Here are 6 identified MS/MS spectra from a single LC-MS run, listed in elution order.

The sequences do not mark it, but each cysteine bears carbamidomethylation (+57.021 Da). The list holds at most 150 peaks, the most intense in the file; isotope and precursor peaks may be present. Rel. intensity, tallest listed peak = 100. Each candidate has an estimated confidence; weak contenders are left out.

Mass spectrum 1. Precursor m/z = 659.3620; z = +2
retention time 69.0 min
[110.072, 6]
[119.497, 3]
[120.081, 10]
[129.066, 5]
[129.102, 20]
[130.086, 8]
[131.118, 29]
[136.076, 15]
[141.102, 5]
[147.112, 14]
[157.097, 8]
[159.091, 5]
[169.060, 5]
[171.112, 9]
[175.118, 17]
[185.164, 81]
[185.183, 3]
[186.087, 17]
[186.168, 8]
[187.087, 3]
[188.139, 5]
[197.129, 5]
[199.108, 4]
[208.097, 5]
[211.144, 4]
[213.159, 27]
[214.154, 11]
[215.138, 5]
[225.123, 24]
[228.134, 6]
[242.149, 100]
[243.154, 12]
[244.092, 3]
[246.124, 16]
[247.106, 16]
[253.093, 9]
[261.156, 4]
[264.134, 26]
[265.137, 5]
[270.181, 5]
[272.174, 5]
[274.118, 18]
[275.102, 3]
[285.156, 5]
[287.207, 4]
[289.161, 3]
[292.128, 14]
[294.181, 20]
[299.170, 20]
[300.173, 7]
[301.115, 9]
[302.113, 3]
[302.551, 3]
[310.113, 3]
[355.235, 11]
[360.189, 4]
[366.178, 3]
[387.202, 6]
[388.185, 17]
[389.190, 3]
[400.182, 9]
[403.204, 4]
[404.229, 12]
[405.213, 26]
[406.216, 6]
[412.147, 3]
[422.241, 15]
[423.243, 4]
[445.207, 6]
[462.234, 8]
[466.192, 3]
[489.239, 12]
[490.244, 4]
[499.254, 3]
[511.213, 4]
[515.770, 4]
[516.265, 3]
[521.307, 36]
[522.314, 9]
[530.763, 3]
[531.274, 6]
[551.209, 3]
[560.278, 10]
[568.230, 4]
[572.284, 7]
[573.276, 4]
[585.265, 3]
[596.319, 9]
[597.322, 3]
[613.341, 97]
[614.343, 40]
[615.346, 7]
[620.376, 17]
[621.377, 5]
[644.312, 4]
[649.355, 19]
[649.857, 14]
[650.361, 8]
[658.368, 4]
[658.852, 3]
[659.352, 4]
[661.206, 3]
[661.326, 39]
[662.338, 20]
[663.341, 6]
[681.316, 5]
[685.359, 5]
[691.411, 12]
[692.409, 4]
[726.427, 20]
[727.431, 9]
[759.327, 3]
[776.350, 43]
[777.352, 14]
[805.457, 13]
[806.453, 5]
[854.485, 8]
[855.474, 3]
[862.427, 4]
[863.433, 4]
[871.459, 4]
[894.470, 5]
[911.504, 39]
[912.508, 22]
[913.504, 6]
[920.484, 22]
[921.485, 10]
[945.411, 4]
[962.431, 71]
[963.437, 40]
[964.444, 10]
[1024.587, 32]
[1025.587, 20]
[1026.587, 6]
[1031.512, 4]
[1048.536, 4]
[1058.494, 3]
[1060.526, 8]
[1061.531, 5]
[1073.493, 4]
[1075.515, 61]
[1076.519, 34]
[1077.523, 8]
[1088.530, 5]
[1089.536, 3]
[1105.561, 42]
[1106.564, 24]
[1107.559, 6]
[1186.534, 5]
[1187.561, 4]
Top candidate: QYLGQIPLNNR picked at isotope +2
Reliability: 0.99
Modified residues: none; Bond coverage: 8 of 10; Measured neutral mass: 1316.709 Da (M+2 peak)
Interpreted peaks:
175.118 → y_1
289.161 → y_2
403.204 → y_3
613.341 → y_5
726.427 → y_6
854.485 → y_7
911.504 → y_8
1024.587 → y_9
292.128 → b_2
405.213 → b_3
462.234 → b_4
596.319 → y_5-NH3
894.470 → y_8-NH3
274.118 → b_2-H2O
275.102 → b_2-NH3
387.202 → b_3-H2O
388.185 → b_3-NH3
445.207 → b_4-NH3
572.284 → b_5-H2O
685.359 → b_6-H2O
264.134 → a_2
649.355 → prec-H2O^2
299.170 → internal LGQ
136.076 → Y immonium
265.137 → a_2 M+1
300.173 → internal LGQ M+1
389.190 → b_3-NH3 M+1
406.216 → b_3 M+1
597.322 → y_5-NH3 M+1
614.343 → y_5 M+1
615.346 → y_5 M+2
649.857 → prec-H2O^2 M+1
650.361 → prec-H2O^2 M+2
727.431 → y_6 M+1
912.508 → y_8 M+1
913.504 → y_8 M+2
1025.587 → y_9 M+1
1026.587 → y_9 M+2

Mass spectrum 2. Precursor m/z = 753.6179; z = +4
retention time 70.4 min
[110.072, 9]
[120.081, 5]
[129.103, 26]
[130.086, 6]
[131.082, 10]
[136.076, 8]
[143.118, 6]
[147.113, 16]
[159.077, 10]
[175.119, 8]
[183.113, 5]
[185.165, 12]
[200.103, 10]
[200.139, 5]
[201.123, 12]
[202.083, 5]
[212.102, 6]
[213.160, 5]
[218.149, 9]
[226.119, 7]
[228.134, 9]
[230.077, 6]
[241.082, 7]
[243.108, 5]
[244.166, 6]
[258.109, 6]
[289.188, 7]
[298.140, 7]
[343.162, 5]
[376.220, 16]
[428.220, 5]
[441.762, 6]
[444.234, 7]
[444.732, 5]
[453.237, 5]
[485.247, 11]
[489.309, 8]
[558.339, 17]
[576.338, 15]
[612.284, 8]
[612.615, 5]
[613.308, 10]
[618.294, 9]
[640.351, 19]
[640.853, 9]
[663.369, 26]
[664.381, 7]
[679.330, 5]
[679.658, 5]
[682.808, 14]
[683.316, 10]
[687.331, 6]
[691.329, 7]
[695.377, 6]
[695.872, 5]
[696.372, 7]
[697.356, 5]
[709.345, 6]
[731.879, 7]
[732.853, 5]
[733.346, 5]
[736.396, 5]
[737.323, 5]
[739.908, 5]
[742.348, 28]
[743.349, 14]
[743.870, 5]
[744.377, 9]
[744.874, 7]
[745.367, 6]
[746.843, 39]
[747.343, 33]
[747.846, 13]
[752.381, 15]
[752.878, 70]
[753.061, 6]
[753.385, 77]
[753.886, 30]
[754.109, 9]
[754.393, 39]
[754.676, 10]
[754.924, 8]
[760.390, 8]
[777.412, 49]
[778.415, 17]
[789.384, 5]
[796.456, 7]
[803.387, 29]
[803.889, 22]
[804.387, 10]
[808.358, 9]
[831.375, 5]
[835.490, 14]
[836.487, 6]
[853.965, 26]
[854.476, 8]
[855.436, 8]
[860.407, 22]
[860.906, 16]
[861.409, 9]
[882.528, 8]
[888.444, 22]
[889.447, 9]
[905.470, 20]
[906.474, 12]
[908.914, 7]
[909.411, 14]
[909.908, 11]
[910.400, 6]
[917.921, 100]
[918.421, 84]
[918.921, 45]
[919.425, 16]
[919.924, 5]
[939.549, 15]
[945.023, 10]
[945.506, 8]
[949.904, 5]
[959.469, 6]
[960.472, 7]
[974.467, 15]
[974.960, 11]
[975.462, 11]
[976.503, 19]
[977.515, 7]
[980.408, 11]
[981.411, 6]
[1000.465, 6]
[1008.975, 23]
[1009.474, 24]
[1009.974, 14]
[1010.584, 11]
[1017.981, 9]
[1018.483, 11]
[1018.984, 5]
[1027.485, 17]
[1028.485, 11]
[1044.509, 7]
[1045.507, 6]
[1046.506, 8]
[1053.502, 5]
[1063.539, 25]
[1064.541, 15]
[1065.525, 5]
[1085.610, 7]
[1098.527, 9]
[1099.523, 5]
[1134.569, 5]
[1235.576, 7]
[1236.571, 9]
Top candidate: RQAEQELGDAHEQLNDLSAQNSSLSAAK picked at isotope +1
Reliability: 0.99
Modified residues: none; Bond coverage: 23 of 27; Measured neutral mass: 3010.442 Da (M+1 peak)
Interpreted peaks:
147.113 → y_1
218.149 → y_2
289.188 → y_3
376.220 → y_4
489.309 → y_5
576.338 → y_6
663.369 → y_7
777.412 → y_8
905.470 → y_9
453.237 → y_9^2
976.503 → y_10
1063.539 → y_11
888.444 → y_17^2
485.247 → b_4
613.308 → b_5
742.348 → b_6
855.436 → b_7
428.220 → b_7^2
1027.485 → b_9
1098.527 → b_10
1235.576 → b_11
618.294 → b_11^2
682.808 → b_12^2
746.843 → b_13^2
803.387 → b_14^2
860.407 → b_15^2
917.921 → b_16^2
612.284 → b_16^3
974.467 → b_17^2
1017.981 → b_18^2
1053.502 → b_19^2
129.103 → y_1-H2O
130.086 → y_1-NH3
200.139 → y_2-H2O
201.123 → y_2-NH3
760.390 → y_8-NH3
444.234 → y_9-H2O^2
959.469 → y_10-NH3
1046.506 → y_11-NH3
908.914 → b_16-H2O^2
909.411 → b_16-NH3^2
1008.975 → b_18-H2O^2
131.082 → internal SA-CO
159.077 → internal SA
200.103 → internal QA
202.083 → internal NS
228.134 → internal LN
230.077 → internal ND
243.108 → internal QN
258.109 → internal EQ
343.162 → internal LND
110.072 → H immonium
444.732 → y_9-H2O^2 M+1
612.615 → b_16^3 M+1
743.349 → b_6 M+1
747.343 → b_13^2 M+1
747.846 → b_13^2 M+2
778.415 → y_8 M+1
803.889 → b_14^2 M+1
804.387 → b_14^2 M+2
860.906 → b_15^2 M+1
861.409 → b_15^2 M+2
906.474 → y_9 M+1
909.908 → b_16-NH3^2 M+1
918.421 → b_16^2 M+1
918.921 → b_16^2 M+2
919.425 → b_16^2 M+3
960.472 → y_10-NH3 M+1
974.960 → b_17^2 M+1
975.462 → b_17^2 M+2
977.515 → y_10 M+1
1009.474 → b_18-H2O^2 M+1
1009.974 → b_18-H2O^2 M+2
1018.483 → b_18^2 M+1
1018.984 → b_18^2 M+2
1028.485 → b_9 M+1
1064.541 → y_11 M+1
1099.523 → b_10 M+1
1236.571 → b_11 M+1

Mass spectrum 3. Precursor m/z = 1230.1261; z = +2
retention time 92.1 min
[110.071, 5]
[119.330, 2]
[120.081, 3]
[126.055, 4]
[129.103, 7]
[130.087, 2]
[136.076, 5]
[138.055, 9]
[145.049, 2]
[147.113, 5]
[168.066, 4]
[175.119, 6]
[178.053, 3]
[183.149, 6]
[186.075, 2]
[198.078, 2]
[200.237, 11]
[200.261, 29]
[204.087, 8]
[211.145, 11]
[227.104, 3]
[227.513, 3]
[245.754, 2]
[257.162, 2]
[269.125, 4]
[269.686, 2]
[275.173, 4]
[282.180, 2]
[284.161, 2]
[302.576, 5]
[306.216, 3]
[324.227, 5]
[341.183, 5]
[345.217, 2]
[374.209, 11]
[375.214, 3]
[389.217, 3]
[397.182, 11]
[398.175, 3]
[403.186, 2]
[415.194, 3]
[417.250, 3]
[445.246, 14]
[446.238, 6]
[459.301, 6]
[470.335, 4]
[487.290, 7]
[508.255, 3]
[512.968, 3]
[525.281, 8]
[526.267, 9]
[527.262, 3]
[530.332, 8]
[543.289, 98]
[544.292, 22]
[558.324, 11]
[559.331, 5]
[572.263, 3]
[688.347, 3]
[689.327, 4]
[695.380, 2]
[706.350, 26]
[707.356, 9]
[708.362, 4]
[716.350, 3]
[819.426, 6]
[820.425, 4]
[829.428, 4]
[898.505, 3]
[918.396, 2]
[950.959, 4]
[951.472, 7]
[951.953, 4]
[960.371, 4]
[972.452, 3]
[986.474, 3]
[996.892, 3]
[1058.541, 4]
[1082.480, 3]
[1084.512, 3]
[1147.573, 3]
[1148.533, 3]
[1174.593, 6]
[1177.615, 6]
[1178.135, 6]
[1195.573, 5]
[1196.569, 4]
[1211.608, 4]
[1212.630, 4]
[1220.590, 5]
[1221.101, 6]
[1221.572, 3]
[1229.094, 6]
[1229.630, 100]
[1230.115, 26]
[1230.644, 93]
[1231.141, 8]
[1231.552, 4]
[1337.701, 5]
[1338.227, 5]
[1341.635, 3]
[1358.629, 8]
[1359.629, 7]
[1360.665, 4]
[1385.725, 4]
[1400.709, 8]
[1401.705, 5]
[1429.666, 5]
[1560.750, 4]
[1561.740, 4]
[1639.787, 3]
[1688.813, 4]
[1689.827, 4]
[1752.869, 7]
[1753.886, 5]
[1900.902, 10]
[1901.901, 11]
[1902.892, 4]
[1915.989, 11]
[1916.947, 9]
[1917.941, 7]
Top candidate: LPLYAPDKCPENQLLYPGNQK picked at isotope +1
Reliability: 0.99
Modified residues: only the fixed ones; Bond coverage: 14 of 20; Measured neutral mass: 2458.238 Da (M+1 peak)
Interpreted peaks:
147.113 → y_1
275.173 → y_2
389.217 → y_3
446.238 → y_4
543.289 → y_5
706.350 → y_6
819.426 → y_7
1400.709 → y_12
1560.750 → y_13
1688.813 → y_14
1900.902 → y_16
950.959 → y_16^2
986.474 → y_17^2
211.145 → b_2
324.227 → b_3
487.290 → b_4
558.324 → b_5
898.505 → b_8
1058.541 → b_9
1639.787 → b_14
1752.869 → b_15
1915.989 → b_16
129.103 → y_1-H2O
130.087 → y_1-NH3
257.162 → y_2-H2O
526.267 → y_5-NH3
689.327 → y_6-NH3
306.216 → b_3-H2O
1147.573 → b_20-H2O^2
183.149 → a_2
530.332 → a_5
1229.630 → prec^2
227.104 → internal PE
269.125 → internal PGN
341.183 → internal PDK
374.209 → internal PLY
397.182 → internal PGNQ
445.246 → internal PLYA
136.076 → Y immonium
375.214 → internal PLY M+1
544.292 → y_5 M+1
559.331 → b_5 M+1
707.356 → y_6 M+1
708.362 → y_6 M+2
820.425 → y_7 M+1
1401.705 → y_12 M+1
1561.740 → y_13 M+1
1689.827 → y_14 M+1
1753.886 → b_15 M+1
1901.901 → y_16 M+1
1902.892 → y_16 M+2

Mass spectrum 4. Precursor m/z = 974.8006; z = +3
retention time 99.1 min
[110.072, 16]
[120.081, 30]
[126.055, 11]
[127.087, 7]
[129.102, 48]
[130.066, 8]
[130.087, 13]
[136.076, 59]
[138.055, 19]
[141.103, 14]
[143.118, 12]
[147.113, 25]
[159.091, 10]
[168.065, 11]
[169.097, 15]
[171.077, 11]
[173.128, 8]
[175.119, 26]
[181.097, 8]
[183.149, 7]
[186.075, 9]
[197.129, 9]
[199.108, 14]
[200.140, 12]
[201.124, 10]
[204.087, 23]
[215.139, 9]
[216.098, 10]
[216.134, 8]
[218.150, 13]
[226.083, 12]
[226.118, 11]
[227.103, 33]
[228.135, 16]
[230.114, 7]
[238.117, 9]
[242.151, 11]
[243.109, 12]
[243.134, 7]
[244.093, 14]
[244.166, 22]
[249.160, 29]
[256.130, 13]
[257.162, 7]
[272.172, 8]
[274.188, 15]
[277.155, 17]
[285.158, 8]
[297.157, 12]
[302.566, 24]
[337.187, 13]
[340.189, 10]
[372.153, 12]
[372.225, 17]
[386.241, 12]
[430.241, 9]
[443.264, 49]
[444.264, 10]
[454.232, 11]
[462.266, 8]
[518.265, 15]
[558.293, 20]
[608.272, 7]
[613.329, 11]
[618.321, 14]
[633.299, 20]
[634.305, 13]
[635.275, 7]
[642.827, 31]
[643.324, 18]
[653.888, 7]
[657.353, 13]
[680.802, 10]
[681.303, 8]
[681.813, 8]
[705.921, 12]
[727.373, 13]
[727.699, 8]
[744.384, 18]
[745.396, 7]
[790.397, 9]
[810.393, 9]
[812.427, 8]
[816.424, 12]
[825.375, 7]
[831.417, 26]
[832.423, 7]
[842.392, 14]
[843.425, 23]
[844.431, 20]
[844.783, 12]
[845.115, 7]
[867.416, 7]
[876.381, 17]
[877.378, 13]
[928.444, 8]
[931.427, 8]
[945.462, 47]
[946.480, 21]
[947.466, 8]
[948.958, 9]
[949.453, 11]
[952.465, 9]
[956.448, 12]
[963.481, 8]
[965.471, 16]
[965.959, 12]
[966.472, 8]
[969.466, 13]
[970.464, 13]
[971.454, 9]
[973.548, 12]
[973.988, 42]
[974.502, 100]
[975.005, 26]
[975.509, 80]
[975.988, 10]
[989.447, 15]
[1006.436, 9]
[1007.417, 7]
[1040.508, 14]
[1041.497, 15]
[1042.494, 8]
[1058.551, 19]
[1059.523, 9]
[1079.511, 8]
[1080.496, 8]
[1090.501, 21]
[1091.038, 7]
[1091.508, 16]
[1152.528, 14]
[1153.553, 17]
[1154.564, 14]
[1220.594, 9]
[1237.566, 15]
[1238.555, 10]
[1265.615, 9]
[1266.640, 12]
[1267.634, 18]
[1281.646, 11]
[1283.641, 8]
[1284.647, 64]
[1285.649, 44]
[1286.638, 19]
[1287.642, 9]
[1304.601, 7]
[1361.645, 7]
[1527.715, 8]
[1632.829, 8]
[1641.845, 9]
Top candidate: YLPASVYDDQIQNEPEINSSVDGPAAK picked at isotope +2
Reliability: 0.95
Modified residues: none; Bond coverage: 16 of 26; Measured neutral mass: 2921.380 Da (M+2 peak)
Interpreted peaks:
147.113 → y_1
218.150 → y_2
386.241 → y_4
443.264 → y_5
558.293 → y_6
657.353 → y_7
744.384 → y_8
831.417 → y_9
945.462 → y_10
1058.551 → y_11
1284.647 → y_13
642.827 → y_13^2
1527.715 → y_15
948.958 → y_18^2
277.155 → b_2
1152.528 → b_10
1265.615 → b_11
129.102 → y_1-H2O
130.087 → y_1-NH3
200.140 → y_2-H2O
201.124 → y_2-NH3
727.373 → y_8-NH3
928.444 → y_10-NH3
1266.640 → y_13-H2O
1267.634 → y_13-NH3
613.329 → b_6-H2O
1006.436 → b_9-H2O
249.160 → a_2
226.118 → internal GPA
238.117 → internal PAS-H2O
256.130 → internal PAS
297.157 → internal GPAA
340.189 → internal PEI
372.153 → internal QNE
454.232 → internal PEIN
518.265 → internal PASVY
136.076 → Y immonium
444.264 → y_5 M+1
643.324 → y_13^2 M+1
832.423 → y_9 M+1
949.453 → y_18^2 M+1
1285.649 → y_13 M+1

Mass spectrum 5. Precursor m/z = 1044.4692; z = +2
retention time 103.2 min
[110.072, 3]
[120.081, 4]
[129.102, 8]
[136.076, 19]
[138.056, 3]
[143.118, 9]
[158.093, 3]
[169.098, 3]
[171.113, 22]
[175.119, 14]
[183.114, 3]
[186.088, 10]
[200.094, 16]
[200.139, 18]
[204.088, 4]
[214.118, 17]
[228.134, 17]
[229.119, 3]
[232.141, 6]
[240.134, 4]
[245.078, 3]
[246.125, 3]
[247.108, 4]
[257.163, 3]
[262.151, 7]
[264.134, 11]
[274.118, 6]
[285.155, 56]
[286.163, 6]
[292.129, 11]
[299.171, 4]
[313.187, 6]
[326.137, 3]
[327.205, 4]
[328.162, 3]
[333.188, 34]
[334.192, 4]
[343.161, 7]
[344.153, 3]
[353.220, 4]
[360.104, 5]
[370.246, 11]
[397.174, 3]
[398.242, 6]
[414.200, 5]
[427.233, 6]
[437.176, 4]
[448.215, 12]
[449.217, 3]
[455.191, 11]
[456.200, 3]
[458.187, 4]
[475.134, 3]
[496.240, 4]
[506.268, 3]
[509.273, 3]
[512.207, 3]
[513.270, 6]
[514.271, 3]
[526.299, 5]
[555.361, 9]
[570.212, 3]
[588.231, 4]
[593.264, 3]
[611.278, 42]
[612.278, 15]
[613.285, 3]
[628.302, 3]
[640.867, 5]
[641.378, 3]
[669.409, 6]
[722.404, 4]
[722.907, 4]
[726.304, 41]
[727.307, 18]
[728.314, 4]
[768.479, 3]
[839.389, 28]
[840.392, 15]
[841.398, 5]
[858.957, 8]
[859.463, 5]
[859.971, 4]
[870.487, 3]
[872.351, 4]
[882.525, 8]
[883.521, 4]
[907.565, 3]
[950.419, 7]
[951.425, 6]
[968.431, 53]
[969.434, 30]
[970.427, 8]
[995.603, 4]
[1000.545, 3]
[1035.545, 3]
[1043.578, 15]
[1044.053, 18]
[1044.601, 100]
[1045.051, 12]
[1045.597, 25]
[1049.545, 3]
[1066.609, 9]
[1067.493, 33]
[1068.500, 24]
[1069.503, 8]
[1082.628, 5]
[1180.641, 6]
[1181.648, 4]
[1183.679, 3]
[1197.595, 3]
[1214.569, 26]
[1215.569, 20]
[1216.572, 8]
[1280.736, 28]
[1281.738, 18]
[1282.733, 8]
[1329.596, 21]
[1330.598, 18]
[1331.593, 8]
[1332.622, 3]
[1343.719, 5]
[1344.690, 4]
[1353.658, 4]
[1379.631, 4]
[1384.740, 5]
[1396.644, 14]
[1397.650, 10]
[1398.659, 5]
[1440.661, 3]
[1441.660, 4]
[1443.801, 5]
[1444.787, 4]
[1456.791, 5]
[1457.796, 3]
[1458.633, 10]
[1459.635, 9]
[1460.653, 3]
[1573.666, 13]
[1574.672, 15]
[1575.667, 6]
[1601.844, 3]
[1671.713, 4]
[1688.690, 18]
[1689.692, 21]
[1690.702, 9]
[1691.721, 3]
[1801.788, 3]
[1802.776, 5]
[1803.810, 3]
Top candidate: VANLDDEDFVEIDYDASR picked at isotope +2
Reliability: 0.99
Modified residues: none; Bond coverage: 16 of 17; Measured neutral mass: 2086.924 Da (M+2 peak)
Interpreted peaks:
175.119 → y_1
262.151 → y_2
333.188 → y_3
448.215 → y_4
611.278 → y_5
726.304 → y_6
839.389 → y_7
968.431 → y_8
1067.493 → y_9
1214.569 → y_10
1329.596 → y_11
1458.633 → y_12
1573.666 → y_13
1688.690 → y_14
1801.788 → y_15
171.113 → b_2
285.155 → b_3
398.242 → b_4
513.270 → b_5
158.093 → y_1-NH3
593.264 → y_5-H2O
950.419 → y_8-H2O
496.240 → b_5-NH3
143.118 → a_2
257.163 → a_3
370.246 → a_4
186.088 → internal AN
200.139 → internal NL-CO
228.134 → internal NL
229.119 → internal LD
245.078 → internal DE
299.171 → internal ANL
343.161 → internal NLD
360.104 → internal DDE
414.200 → internal ANLD
458.187 → internal NLDD
120.081 → F immonium
136.076 → Y immonium
334.192 → y_3 M+1
449.217 → y_4 M+1
514.271 → b_5 M+1
612.278 → y_5 M+1
613.285 → y_5 M+2
727.307 → y_6 M+1
728.314 → y_6 M+2
840.392 → y_7 M+1
841.398 → y_7 M+2
951.425 → y_8-H2O M+1
969.434 → y_8 M+1
1068.500 → y_9 M+1
1069.503 → y_9 M+2
1215.569 → y_10 M+1
1216.572 → y_10 M+2
1330.598 → y_11 M+1
1331.593 → y_11 M+2
1459.635 → y_12 M+1
1574.672 → y_13 M+1
1575.667 → y_13 M+2
1689.692 → y_14 M+1
1690.702 → y_14 M+2

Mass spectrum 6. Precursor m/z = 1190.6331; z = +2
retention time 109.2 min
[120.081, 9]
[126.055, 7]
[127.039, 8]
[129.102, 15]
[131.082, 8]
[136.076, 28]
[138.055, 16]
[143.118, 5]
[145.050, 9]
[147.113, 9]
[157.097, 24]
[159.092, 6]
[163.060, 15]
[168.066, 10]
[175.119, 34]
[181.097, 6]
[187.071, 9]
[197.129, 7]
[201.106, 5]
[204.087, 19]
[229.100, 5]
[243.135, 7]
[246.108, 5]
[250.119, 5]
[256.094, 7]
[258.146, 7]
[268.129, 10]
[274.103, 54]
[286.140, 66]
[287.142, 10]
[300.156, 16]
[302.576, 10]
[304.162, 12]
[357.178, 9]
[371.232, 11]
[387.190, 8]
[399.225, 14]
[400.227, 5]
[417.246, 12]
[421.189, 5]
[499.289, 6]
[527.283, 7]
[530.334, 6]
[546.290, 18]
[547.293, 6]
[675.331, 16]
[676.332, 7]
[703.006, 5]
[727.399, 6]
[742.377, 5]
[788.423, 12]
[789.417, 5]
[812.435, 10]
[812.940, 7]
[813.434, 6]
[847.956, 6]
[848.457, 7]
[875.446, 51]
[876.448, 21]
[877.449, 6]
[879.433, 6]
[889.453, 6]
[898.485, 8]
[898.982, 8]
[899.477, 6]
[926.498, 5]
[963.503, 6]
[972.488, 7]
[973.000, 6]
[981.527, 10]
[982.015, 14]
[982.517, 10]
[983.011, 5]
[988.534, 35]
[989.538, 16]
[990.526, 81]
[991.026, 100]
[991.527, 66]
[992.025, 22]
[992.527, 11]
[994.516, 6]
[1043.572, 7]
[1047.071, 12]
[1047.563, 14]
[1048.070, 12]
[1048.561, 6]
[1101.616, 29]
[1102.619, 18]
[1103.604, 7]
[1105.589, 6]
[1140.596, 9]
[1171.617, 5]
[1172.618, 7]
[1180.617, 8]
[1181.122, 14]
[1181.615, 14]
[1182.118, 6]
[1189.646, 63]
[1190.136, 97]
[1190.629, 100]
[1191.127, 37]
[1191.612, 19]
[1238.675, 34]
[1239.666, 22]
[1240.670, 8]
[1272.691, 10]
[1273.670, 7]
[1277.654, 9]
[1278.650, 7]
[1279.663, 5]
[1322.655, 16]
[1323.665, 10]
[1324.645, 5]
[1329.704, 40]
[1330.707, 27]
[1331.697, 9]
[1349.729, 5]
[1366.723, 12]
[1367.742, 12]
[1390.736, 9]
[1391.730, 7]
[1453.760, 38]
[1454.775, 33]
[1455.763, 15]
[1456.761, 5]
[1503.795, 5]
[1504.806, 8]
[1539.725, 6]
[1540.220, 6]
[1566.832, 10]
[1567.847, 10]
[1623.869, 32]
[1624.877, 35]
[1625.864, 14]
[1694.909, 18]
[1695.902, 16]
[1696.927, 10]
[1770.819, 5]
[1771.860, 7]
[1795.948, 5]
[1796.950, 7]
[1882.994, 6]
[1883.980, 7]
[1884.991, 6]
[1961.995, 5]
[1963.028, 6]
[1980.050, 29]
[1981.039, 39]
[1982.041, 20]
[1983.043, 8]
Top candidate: VGELPSTAGLSQHLLSLEEIER picked at isotope +2
Reliability: 0.99
Modified residues: none; Bond coverage: 20 of 21; Measured neutral mass: 2379.252 Da (M+2 peak)
Interpreted peaks:
175.119 → y_1
304.162 → y_2
417.246 → y_3
546.290 → y_4
675.331 → y_5
788.423 → y_6
875.446 → y_7
988.534 → y_8
1101.616 → y_9
1238.675 → y_10
1366.723 → y_11
1453.760 → y_12
1566.832 → y_13
1623.869 → y_14
812.435 → y_14^2
1694.909 → y_15
847.956 → y_15^2
1795.948 → y_16
898.485 → y_16^2
1882.994 → y_17
1980.050 → y_18
990.526 → y_18^2
1047.071 → y_19^2
157.097 → b_2
286.140 → b_3
399.225 → b_4
1140.596 → b_12
1277.654 → b_13
1390.736 → b_14
1961.995 → b_19
981.527 → b_19^2
1963.028 → y_18-NH3
982.015 → y_18-NH3^2
268.129 → b_3-H2O
994.516 → b_11-H2O
129.102 → a_2
258.146 → a_3
371.232 → a_4
1180.617 → prec-H2O^2
1181.122 → prec-NH3^2
187.071 → internal GE
243.135 → internal EL
300.156 → internal GEL
357.178 → internal PSTA
527.283 → internal PSTAGL
287.142 → b_3 M+1
400.227 → b_4 M+1
547.293 → y_4 M+1
676.332 → y_5 M+1
812.940 → y_14^2 M+1
848.457 → y_15^2 M+1
876.448 → y_7 M+1
877.449 → y_7 M+2
898.982 → y_16^2 M+1
899.477 → y_16^2 M+2
982.517 → y_18-NH3^2 M+1
983.011 → y_18-NH3^2 M+2
989.538 → y_8 M+1
991.026 → y_18^2 M+1
991.527 → y_18^2 M+2
992.025 → y_18^2 M+3
1102.619 → y_9 M+1
1181.615 → prec-NH3^2 M+1
1182.118 → prec-NH3^2 M+2
1278.650 → b_13 M+1
1279.663 → b_13 M+2
1391.730 → b_14 M+1
1454.775 → y_12 M+1
1567.847 → y_13 M+1
1624.877 → y_14 M+1
1695.902 → y_15 M+1
1796.950 → y_16 M+1
1981.039 → y_18 M+1
1982.041 → y_18 M+2
1983.043 → y_18 M+3

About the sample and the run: Biological source: Tenebrio molitor. The study profiles the proteomes of adult yellow mealworm gonads to follow reproductive ageing. Ovaries and testes were taken from one eclosion cohort at 1, 20 and 50 days after eclosion: newly emerged adults, peak oviposition and post-peak. Sample details: material: ovary; time: 1 days post-eclosion. Cleavage enzyme: trypsin. Mass spectrometer: Q Exactive HF. Fragmentation method: HCD.